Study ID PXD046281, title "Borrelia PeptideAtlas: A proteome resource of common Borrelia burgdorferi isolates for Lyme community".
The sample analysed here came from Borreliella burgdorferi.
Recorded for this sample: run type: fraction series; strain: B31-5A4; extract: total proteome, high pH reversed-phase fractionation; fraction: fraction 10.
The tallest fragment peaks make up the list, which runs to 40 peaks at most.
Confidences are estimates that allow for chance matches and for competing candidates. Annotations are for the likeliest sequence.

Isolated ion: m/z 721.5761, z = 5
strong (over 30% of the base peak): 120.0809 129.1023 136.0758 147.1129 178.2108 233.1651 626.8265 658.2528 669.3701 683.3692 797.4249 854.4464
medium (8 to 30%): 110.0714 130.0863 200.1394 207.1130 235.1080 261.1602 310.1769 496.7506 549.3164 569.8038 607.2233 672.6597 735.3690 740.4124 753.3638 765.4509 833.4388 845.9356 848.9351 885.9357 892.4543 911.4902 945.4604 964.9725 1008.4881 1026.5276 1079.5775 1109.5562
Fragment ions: none
Ranking: no reliable match